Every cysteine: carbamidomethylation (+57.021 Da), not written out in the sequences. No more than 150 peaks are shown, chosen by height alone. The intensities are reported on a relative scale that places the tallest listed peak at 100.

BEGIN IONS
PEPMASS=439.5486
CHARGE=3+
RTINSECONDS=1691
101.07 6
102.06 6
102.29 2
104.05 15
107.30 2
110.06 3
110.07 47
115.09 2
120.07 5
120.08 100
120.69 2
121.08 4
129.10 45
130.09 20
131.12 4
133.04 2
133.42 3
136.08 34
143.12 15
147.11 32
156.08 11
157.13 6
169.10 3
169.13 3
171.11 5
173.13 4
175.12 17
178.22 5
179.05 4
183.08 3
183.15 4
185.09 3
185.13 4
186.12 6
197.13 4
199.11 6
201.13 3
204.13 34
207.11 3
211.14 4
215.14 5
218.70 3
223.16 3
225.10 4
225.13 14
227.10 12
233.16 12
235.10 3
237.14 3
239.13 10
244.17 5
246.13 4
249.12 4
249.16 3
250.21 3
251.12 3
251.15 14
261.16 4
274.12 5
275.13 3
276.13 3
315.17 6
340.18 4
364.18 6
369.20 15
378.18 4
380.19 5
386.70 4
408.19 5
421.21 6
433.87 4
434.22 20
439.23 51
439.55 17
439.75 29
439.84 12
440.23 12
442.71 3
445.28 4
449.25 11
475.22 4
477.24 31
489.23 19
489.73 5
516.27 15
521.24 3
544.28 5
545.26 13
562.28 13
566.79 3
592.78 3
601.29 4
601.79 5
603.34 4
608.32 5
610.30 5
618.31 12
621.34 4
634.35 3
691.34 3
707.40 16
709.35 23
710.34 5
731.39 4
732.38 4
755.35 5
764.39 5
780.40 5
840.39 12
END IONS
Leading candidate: PELHMFQTEGK
Confidence: very strong, 99%
Mods: none; Elemental formula: C58H89N15O18S; Calculated monoisotopic mass: 1315.6231 Da; Precursor mass error: +0.7 ppm; Cleavages seen: 8 of 10; Measured neutral mass: 1315.624 Da; Peptide ends: one end was not made by the enzyme; Stretches of unproven order: P1-E2, T8-E9
Ion assignments:
ion	m/z
y1 +K	147.11
y2 +G	204.13
y4 +TE	434.22
y5 +Q	562.28
y6 +F	709.35
y7 +M	840.39
y8^2 +H	489.23
y9^3 +L	364.18
b2 +PE	227.10
b3 +L	340.18
b4 +H	477.24
b4^2	239.13
b6 +MF	755.35
b6^2	378.18
y1-H2O	129.10
y1-NH3	130.09
y2-H2O	186.12
y3-H2O	315.17
y5-NH3	545.26
y6-H2O	691.34
y10-H2O^2	601.29
a2	199.11
a4	449.25
prec-NH3^3	433.87
prec^3	439.55
internal LH-CO	223.16
internal LH	251.15
internal FQ	276.13
internal ELH	380.19
Q immonium	101.07
E immonium	102.06
M immonium	104.05
H immonium	110.07
F immonium	120.08
F immonium isotope	121.08
y8^2 isotope	489.73
y10-H2O^2 isotope	601.79
y6 isotope	710.34

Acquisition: Recorded for this sample: run type: standard; material: synthetic tryptic peptide pool. These are HCD spectra acquired on Orbitrap Fusion ETD. These are synthetic peptides, not a digest.